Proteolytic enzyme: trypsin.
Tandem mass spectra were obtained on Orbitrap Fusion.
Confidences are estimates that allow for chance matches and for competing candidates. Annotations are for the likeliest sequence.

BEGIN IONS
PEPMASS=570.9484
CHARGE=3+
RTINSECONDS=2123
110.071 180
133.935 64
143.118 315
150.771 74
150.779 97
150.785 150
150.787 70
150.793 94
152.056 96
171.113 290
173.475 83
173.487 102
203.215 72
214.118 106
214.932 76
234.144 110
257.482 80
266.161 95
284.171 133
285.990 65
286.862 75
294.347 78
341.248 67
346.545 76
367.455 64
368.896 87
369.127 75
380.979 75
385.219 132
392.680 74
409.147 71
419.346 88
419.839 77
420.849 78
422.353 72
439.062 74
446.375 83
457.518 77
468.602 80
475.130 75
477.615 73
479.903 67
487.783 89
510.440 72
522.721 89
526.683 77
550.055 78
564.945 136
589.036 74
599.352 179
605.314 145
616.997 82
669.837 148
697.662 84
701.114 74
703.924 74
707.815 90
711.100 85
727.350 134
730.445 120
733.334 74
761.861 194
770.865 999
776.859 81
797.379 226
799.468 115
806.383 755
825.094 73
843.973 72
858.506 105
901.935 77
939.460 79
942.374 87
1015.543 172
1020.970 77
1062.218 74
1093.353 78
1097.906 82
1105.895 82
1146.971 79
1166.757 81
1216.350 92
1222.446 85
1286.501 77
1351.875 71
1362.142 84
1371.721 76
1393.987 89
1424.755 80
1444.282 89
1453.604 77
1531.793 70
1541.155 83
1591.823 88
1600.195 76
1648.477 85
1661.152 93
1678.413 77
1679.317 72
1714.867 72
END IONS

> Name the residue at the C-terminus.
K, that is, lysine.

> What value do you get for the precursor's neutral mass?
Subtract 1.00728 from the m/z and multiply the result by 3: 1709.823 Da.

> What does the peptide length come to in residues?
It has 16 residues.

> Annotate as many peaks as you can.
immonium H at 110.071 | a2 at 143.118 | b2 at 171.113 | y2-H2O at 266.161 | y2 at 284.171 | y3 at 385.219 | precursor-H2O^3 at 564.945 | y5 at 599.352 | y11^2 at 605.314 | y12^2 at 669.837 | y13^2 at 727.350 | y14-H2O^2 at 761.861 | y14^2 at 770.865 | y15-H2O^2 at 797.379 | y7 at 799.468 | y15^2 at 806.383 | y9 at 1015.543

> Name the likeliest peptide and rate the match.
VASDEGHSESLTLTHK, probability 99%

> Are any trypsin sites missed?
No site was missed.

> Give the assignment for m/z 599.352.
Peak m/z 599.352 -> y5: the last 5 residues (TLTHK), charge 1+.

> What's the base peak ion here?
m/z 770.865 is due to y14^2, that is, the last 14 residues (SDEGHSESLTLTHK), charge 2+.